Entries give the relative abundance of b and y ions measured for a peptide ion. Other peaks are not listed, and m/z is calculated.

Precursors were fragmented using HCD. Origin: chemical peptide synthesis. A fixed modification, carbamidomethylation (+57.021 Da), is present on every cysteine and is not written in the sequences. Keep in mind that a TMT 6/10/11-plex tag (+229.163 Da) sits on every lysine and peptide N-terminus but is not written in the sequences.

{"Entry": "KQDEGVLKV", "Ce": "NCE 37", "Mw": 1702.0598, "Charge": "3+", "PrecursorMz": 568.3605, "mz": [294.2177,294.7177,344.2520,358.2470,415.7604,475.3441,480.2817,494.7975,508.7925,558.3267,558.8267,587.4281,588.4282,614.8687,687.4966,744.5181,830.5136,873.5607,959.5562,988.5876,1016.5777,1115.6461,1116.6462,1228.7301], "intensity": [10,2,6,8,100,17,23,2,23,29,14,4,20,14,2,10,3,13,2,3,2,4,4,2], "annotation": ["b1++","y3++","y4++","b2++","b3++","y2","b4++","y7++","b5++","b6++","y8++","b1","y3","b7++","y4","y5","b3","y6","b4","y7","b5","b6","y8","b7"]}

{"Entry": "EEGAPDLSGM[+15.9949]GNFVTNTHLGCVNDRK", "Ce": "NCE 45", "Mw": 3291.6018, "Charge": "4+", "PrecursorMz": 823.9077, "mz": [178.1305,266.6920,359.2128,376.2757,443.2416,488.2554,510.7765,532.3768,539.2872,545.2769,595.8293,616.3140,647.4038,664.3588,713.3668,714.8826,761.4467,771.9041,822.4279,828.3937,860.5151,871.9621,941.4777,945.4963,1002.5178,1020.5458,1028.5098,1077.5673,1085.5312,1190.6514,1327.7102,1542.8008,1643.8485], "intensity": [1,5,16,17,1,20,1,18,12,41,8,88,1,10,3,7,3,4,8,100,2,2,13,1,1,3,7,22,9,13,4,1,2], "annotation": ["y2+++","y2++","b1","y1","y9+++","b2","y6++","y2","y7++","b3","y8++","b4","y3","y9++","b5","y10++","y4","y11++","y12++","b6","y5","y13++","b7","y14++","y15++","y6","b8","y7","b9","y8","y9","y11","y12"]}

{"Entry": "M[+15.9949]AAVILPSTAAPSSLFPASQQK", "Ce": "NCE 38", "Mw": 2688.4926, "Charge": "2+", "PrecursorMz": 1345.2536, "mz": [376.2757,377.2056,448.2427,504.3343,519.2798,618.3483,632.3929,719.4249,731.4323,790.4620,844.5164,887.5148,923.4990,1034.5833,1147.6672,1234.6993,1271.7230,1321.7313,1418.7841,1489.8212,1560.8583,1661.9060,1845.9908], "intensity": [23,13,13,19,36,67,13,25,64,2,38,100,1,24,4,5,3,2,24,6,3,1,6], "annotation": ["y1","b1","b2","y2","b3","b4","y3","y4","b5","y5","b6","y6","y16++","y7","y8","y9","b11","y10","y11","y12","y13","y14","y16"]}

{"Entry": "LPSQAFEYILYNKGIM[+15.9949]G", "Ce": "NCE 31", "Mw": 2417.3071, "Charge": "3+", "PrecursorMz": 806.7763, "mz": [223.0747,336.1588,343.2543,393.1802,514.2758,570.8179,655.3976,726.4348,750.4381,864.4811,873.5032,1002.5458,1013.5743,1027.5444,1038.5374,1042.0851,1098.6271,1140.6284,1165.6091,1253.7125,1278.6931,1391.7772], "intensity": [57,3,28,13,9,4,21,76,22,45,25,100,65,53,5,19,18,31,61,6,22,10], "annotation": ["y2","y3","b1","y4","y7++","y8++","b4","b5","y5","y6","b6","b7","b13++","y7","y16++","b14++","b15++","y8","b8","y9","b9","b10"]}

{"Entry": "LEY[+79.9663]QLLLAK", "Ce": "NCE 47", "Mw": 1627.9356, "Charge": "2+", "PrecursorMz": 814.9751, "mz": [343.2543,376.2757,447.3128,472.2969,560.3969,673.4810,715.3265,786.5651,843.3851,914.6236,956.4692,1069.5532], "intensity": [85,69,60,100,34,17,36,6,59,3,29,11], "annotation": ["b1","y1","y2","b2","y3","y4","b3","y5","b4","y6","b5","b6"]}

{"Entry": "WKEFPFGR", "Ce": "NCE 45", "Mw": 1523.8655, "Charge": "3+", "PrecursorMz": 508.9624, "mz": [175.1190,232.1404,238.6344,312.1686,379.2088,387.2574,416.2495,451.7787,476.2616,525.3129,555.3189,573.8392,623.3300,675.8842,752.3726,902.5500,1049.6184,1109.6305], "intensity": [76,14,2,4,10,25,20,100,51,29,8,1,42,3,12,3,2,4], "annotation": ["y1","y2","y4++","y5++","y3","b2++","b1","b3++","y4","b4++","y7++","b5++","y5","b7++","y6","b3","b4","y7"]}

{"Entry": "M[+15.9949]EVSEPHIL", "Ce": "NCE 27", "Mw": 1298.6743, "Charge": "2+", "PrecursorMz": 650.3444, "mz": [245.1860,382.2449,479.2976,506.2482,528.2551,584.7971,605.3166,692.3486,821.3912,918.4440,1055.5029], "intensity": [3,3,20,1,100,44,3,2,23,3,2], "annotation": ["y2","y3","y4","b2","b7++","b8++","b3","b4","b5","b6","b7"]}

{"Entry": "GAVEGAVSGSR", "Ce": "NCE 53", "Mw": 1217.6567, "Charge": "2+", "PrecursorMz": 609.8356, "mz": [175.1190,262.1510,287.1917,319.1725,358.2288,406.2045,431.2249,457.2972,505.2729,576.3100,586.3398,633.3315,643.3613,714.3984,762.3741,813.4668,861.4424], "intensity": [73,10,68,12,100,13,1,60,6,3,43,17,83,25,3,1,1], "annotation": ["y1","y2","b1","y3","b2","y4","y9++","b3","y5","y6","b4","y7","b5","b6","y8","b7","y9"]}

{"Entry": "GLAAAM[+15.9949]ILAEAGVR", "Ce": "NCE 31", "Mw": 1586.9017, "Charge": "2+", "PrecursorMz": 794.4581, "mz": [175.1190,274.1874,287.1917,331.2088,400.2757,402.2459,471.3128,531.2885,542.3500,602.3256,613.3871,715.4097,760.4225,828.4938,873.5065,975.5292,986.5906,1046.5663,1057.6277,1117.6034,1186.6703,1188.6405,1257.7074,1301.7246,1413.7974], "intensity": [54,3,32,8,69,100,60,7,47,12,35,15,18,13,13,4,8,7,7,9,10,10,2,3,2], "annotation": ["y1","y2","b1","y3","b2","y4","b3","y5","b4","y6","b5","y7","b6","y8","b7","y9","b8","y10","b9","y11","b10","y12","b11","y13","b13"]}

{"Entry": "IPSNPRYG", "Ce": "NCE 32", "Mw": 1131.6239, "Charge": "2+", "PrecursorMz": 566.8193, "mz": [239.1026,343.2543,395.6957,447.7716,492.2565,527.3391,529.3032,606.2994,641.3820,693.3315,790.3842], "intensity": [3,40,2,17,7,3,3,2,21,2,100], "annotation": ["y2","b1","y7++","b6++","y4","b3","b7++","y5","b4","y6","y7"]}

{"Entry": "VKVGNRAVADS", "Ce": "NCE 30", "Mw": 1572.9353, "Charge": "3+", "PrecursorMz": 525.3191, "mz": [106.0499,221.0768,329.2386,343.7519,393.2861,623.3593,677.4402,734.9537], "intensity": [25,50,25,50,50,100,25,25], "annotation": ["y1","y2","b1","b2++","b3++","y10++","b9++","b10++"]}